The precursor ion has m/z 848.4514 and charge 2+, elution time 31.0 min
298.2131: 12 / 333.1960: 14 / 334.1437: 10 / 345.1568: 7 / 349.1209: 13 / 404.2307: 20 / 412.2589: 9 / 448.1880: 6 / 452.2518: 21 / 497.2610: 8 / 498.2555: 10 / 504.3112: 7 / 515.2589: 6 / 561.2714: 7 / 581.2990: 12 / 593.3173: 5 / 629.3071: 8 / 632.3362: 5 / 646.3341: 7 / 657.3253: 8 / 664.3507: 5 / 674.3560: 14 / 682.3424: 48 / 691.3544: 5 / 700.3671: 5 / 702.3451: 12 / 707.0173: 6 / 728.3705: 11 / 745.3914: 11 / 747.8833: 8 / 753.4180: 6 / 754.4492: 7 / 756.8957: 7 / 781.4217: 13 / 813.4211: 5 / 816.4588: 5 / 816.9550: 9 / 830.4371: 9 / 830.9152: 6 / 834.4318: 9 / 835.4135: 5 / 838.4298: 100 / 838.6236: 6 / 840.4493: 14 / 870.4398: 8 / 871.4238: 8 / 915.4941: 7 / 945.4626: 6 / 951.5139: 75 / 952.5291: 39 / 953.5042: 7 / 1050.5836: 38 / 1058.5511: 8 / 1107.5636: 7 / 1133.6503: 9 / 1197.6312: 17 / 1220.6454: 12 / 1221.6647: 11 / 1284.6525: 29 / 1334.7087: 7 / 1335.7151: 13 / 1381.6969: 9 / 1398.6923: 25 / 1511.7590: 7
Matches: {"ALLNAM(diox)VIGVTEGFTK": "leaning, 80%", "another sequence or form": "doubtful, 20%"}
Precursor neutral mass: 1694.888 Da
Fragment matches:
298.2131: 12 b(3) / 333.1960: 14 unknown / 334.1437: 10 int AM(diox)V / 345.1568: 7 unknown / 349.1209: 13 int NAM(diox) / 404.2307: 20 unknown / 412.2589: 9 b(4) / 448.1880: 6 int NAM(diox)V / 452.2518: 21 y(4) / 497.2610: 8 unknown / 498.2555: 10 unknown / 504.3112: 7 unknown / 515.2589: 6 unknown / 561.2714: 7 unknown / 581.2990: 12 y(5) / 593.3173: 5 unknown / 629.3071: 8 b(6)-NH3 / 632.3362: 5 unknown / 646.3341: 7 b(6) / 657.3253: 8 unknown / 664.3507: 5 unknown / 674.3560: 14 unknown / 682.3424: 48 y(6) / 691.3544: 5 unknown / 700.3671: 5 unknown / 702.3451: 12 unknown / 707.0173: 6 unknown / 728.3705: 11 b(7)-NH3 / 745.3914: 11 b(7) / 747.8833: 8 y(14)-NH3(2+) / 753.4180: 6 unknown / 754.4492: 7 unknown / 756.8957: 7 unknown / 781.4217: 13 y(7) / 813.4211: 5 unknown / 816.4588: 5 unknown / 816.9550: 9 unknown / 830.4371: 9 unknown / 830.9152: 6 unknown / 834.4318: 9 unknown / 835.4135: 5 unknown / 838.4298: 100 y(8) / 838.6236: 6 unknown / 840.4493: 14 unknown / 870.4398: 8 unknown / 871.4238: 8 unknown / 915.4941: 7 b(9) / 945.4626: 6 unknown / 951.5139: 75 y(9) / 952.5291: 39 unknown / 953.5042: 7 unknown / 1050.5836: 38 y(10) / 1058.5511: 8 unknown / 1107.5636: 7 unknown / 1133.6503: 9 unknown / 1197.6312: 17 unknown / 1220.6454: 12 unknown / 1221.6647: 11 unknown / 1284.6525: 29 y(12) / 1334.7087: 7 unknown / 1335.7151: 13 unknown / 1381.6969: 9 unknown / 1398.6923: 25 y(13) / 1511.7590: 7 y(14)

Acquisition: Cleavage enzyme: trypsin. Recorded with HCD fragmentation (instrument: Orbitrap Exploris 480).